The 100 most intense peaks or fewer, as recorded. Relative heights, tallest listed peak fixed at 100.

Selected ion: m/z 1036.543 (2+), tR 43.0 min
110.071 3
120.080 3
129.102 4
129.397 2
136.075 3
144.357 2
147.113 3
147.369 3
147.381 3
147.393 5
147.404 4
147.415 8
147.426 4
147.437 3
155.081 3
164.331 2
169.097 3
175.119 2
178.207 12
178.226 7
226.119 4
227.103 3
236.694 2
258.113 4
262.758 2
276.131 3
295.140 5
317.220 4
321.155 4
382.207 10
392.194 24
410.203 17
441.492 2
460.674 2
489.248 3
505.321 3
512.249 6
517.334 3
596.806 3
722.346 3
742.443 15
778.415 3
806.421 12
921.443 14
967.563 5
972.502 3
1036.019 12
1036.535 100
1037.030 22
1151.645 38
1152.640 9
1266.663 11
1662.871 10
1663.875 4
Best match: PGPSAPWIDPSPQPQSLGLK
Est. probability: 90%
Modifications: none
Molecular formula: C95H146N24O28
Intensity explained: 75%
Observed mass: 2071.071 Da
Termini: one end was not made by the enzyme
Peaks accounted for: 129.102 [y(1)-H2O], 147.113 [y(1)], 155.081 [b(2)], 169.097 [internal-AP], 226.119 [internal-PQ], 317.220 [y(3)], 321.155 [b(4)-H2O], 382.207 [a(5)], 392.194 [b(5)-H2O], 410.203 [b(5)], 489.248 [b(6)-H2O], 512.249 [internal-PWID], 517.334 [y(5)], 742.443 [y(7)], 778.415 [a(8)], 806.421 [b(8)], 921.443 [b(9)], 967.563 [y(9)], 1036.535 [precursor++], 1037.030 [precursor++ isotope], 1151.645 [y(11)], 1152.640 [y(11) isotope], 1266.663 [y(12)], 1662.871 [y(15)], 1663.875 [y(15) isotope]

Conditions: Recorded for this sample: run type: standard; material: synthetic tryptic peptide pool. The spectra come from Orbitrap Fusion ETD, and fragmentation was by HCD. No biological sample was used; the peptides were synthesised.